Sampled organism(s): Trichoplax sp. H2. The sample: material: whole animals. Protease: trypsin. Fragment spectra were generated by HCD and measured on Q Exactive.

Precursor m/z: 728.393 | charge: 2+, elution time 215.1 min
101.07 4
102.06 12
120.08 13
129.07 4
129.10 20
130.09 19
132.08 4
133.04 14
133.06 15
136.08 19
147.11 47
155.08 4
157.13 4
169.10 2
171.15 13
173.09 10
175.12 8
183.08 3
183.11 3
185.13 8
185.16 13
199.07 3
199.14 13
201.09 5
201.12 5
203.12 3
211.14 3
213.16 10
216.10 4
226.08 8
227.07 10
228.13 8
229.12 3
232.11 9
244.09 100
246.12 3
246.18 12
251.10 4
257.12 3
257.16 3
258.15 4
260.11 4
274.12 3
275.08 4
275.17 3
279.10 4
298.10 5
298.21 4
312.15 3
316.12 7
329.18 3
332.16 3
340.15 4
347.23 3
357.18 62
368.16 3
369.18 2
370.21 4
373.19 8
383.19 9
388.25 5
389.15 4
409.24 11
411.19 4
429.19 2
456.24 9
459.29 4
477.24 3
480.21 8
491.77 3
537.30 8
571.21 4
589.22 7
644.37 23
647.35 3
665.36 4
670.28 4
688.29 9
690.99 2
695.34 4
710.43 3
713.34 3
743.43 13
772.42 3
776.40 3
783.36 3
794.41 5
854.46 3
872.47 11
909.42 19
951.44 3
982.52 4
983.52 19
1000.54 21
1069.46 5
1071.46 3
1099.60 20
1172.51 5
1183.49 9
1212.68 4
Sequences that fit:
1. DQLVQEVGQALQK: 99%
Mods: none; Explained intensity: 59%; Bonds covered: 10 of 12; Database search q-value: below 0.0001; Observed mass: 1454.771 Da; Order not shown by the fragments: D1-Q2, G8-Q9
Matched peaks: 147.11 = y1, 275.17 = y2, 388.25 = y3, 459.29 = y4, 644.37 = y6, 743.43 = y7, 872.47 = y8, 1000.54 = y9, 1099.60 = y10, 1212.68 = y11, 244.09 = b2, 357.18 = b3, 456.24 = b4, 713.34 = b6, 129.10 = y1-H2O, 130.09 = y1-NH3, 257.16 = y2-H2O, 258.15 = y2-NH3, 854.46 = y8-H2O, 982.52 = y9-H2O, 983.52 = y9-NH3, 491.77 = y9-H2O 2+, 226.08 = b2-H2O, 227.07 = b2-NH3, 340.15 = b3-NH3, 695.34 = b6-H2O, 794.41 = b7-H2O, 216.10 = a2, 329.18 = a3, 157.13 = internal-AL-CO, 185.13 = internal-AL, 185.16 = internal-LV-CO, 201.12 = internal-EV-CO, 213.16 = internal-LV, 228.13 = internal-VQ, 229.12 = internal-EV, 257.12 = internal-GQA, 370.21 = internal-GQAL, 101.07 = immonium Q, 102.06 = immonium E
Looks chimeric with: EADLC[+57.0215]VLAENC[+57.0215]DEQQYVK, 3+, precursor 728.66. Ions: 201.09 = b2, 246.18 = y2, 316.12 = b3, 409.24 = y3, 429.19 = b4, 537.30 = y4, 665.36 = y5, 909.42 = y7, 1069.46 = y8, 1183.49 = y9